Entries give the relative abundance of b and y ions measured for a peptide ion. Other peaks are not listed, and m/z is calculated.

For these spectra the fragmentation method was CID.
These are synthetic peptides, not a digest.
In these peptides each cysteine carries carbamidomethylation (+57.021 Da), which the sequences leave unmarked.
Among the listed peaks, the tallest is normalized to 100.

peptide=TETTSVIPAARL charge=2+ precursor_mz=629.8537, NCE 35
  1157.652,1 y11
  1127.605,1 b11
  1028.610,11 y10
  971.504,4 b10
  927.562,7 y9
  900.467,1 b9
  829.430,1 b8
  826.515,11 y8
  739.482,16 y7
  732.377,22 b7
  640.414,56 y6
  619.293,12 b6
  579.330,1 y11++
  564.306,12 b11++
  527.330,100 y5
  520.225,4 b5
  514.809,4 y10++
  464.285,1 y9++
  433.193,2 b4
  430.277,2 y4
  370.245,1 y7++
  359.240,2 y3
  332.145,3 b3
  320.711,1 y6++
  288.203,4 y2
  231.098,4 b2

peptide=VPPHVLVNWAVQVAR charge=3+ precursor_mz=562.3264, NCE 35
  1340.747,1 b12
  1254.732,1 y11
  1212.689,3 b11
  1155.663,1 y10
  1113.620,12 b10
  1042.583,5 b9
  1042.579,5 y9
  943.511,13 y8
  856.504,13 b8
  829.468,13 y7
  793.452,7 y14++
  755.930,11 b14++
  744.925,30 y13++
  742.461,18 b7
  720.411,18 b13++
  696.399,1 y12++
  670.877,32 b12++
  643.393,69 b6
  643.389,69 y6
  606.848,33 b11++
  572.352,100 y5
  530.309,4 b5
  521.795,43 b9++
  521.793,43 y9++
  473.283,75 y4
  472.259,39 y8++
  431.240,2 b4
  428.756,5 b8++
  415.238,15 y7++
  371.734,7 b7++
  345.224,22 y3
  322.200,14 b6++
  322.198,14 y6++
  294.181,1 b3
  286.679,9 y5++
  246.156,9 y2
  237.145,2 y4++
  216.124,1 b4++
  197.128,3 b2
  175.119,5 y1
  173.116,1 y3++

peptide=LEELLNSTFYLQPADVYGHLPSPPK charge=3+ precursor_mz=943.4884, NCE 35
  1928.990,1 y17
  1781.922,1 y16
  1734.859,1 b15
  1619.832,1 b14
  1618.859,1 y15
  1505.775,4 y14
  1451.742,10 b12
  1377.716,37 y13
  1341.676,1 b24++
  1323.683,10 b11
  1293.150,1 b23++
  1280.663,2 y12
  1210.599,11 b10
  1209.626,5 y11
  1201.107,1 b21++
  1096.039,3 b19++
  1094.599,9 y10
  1047.536,8 b9
  995.531,13 y9
  900.467,12 b8
  832.468,9 y8
  809.933,40 y15++
  799.420,15 b7
  775.446,5 y7
  712.388,19 b6
  689.362,100 y13++
  640.835,2 y12++
  638.387,6 y6
  605.317,4 y11++
  598.345,40 b5
  525.303,16 y5
  498.269,2 y9++
  485.261,34 b4
  428.250,1 y4
  416.737,1 y8++
  388.227,1 y7++
  372.177,30 b3
  341.218,8 y3

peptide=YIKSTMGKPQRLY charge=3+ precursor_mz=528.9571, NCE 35
  1180.614,1 y10
  1093.582,1 y9
  992.535,1 y8
  909.486,4 b8
  861.494,1 y7
  804.473,1 y6
  781.391,3 b7
  724.370,4 b6
  711.400,9 y12++
  702.395,7 b12++
  676.378,40 y5
  654.858,100 y11++
  645.853,5 b11++
  593.329,1 b5
  590.811,26 y10++
  579.325,3 y4
  567.802,1 b10++
  547.295,6 y9++
  503.773,1 b9++
  496.771,5 y8++
  492.282,3 b4
  455.247,4 b8++
  451.266,1 y3
  431.251,8 y7++
  405.250,1 b3
  402.740,2 y6++
  391.199,1 b7++
  338.692,16 y5++
  297.168,1 b5++
  295.165,1 y2
  277.155,6 b2
  226.137,1 y3++
  203.128,1 b3++
  182.081,3 y1

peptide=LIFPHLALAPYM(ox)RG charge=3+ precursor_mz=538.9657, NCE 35
  1144.593,1 y10
  1007.534,1 y9
  976.598,11 b9
  905.561,3 b8
  894.450,1 y8
  823.413,1 y7
  792.477,2 b7
  770.429,1 b13++
  751.403,5 y13++
  721.440,1 b6
  710.329,4 y6
  694.861,100 y12++
  692.378,1 b12++
  639.292,34 y5
  621.327,9 y11++
  618.861,1 b11++
  608.355,1 b5
  572.800,6 y10++
  542.239,1 y4
  504.271,1 y9++
  488.803,17 b9++
  471.297,1 b4
  453.284,5 b8++
  447.729,1 y8++
  412.210,1 y7++
  396.742,2 b7++
  379.176,1 y3
  374.244,1 b3
  361.223,1 b6++
  355.668,5 y6++
  320.150,26 y5++
  304.681,1 b5++
  271.623,1 y4++
  232.140,1 y2
  227.175,7 b2

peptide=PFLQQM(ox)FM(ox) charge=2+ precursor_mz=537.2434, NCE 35
  976.427,1 y7
  908.433,90 b7
  829.358,9 y6
  761.365,69 b6
  716.274,23 y5
  614.330,48 b5
  588.216,82 y4
  486.271,100 b4
  460.157,61 y3
  358.213,29 b3
  313.122,75 y2
  245.128,15 b2
  166.053,53 y1

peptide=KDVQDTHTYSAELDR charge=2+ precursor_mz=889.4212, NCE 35
  1649.740,2 y14
  1603.724,38 b14
  1534.713,8 y13
  1488.697,5 b13
  1435.645,12 y12
  1375.612,17 b12
  1307.586,40 y11
  1246.570,8 b11
  1192.559,92 y10
  1175.533,10 b10
  1091.512,62 y9
  1088.501,16 b9
  954.453,64 y8
  925.437,14 b8
  853.405,48 y7
  825.374,82 y14++
  824.390,28 b7
  802.365,5 b14++
  767.860,100 y13++
  744.852,2 b13++
  718.326,6 y12++
  690.342,32 y6
  688.310,4 b12++
  687.331,8 b6
  654.297,3 y11++
  603.310,10 y5
  596.783,2 y10++
  588.270,4 b10++
  586.283,34 b5
  546.259,2 y9++
  532.273,9 y4
  471.256,3 b4
  463.222,1 b8++
  427.206,1 y7++
  403.230,12 y3
  343.198,5 b3
  290.146,2 y2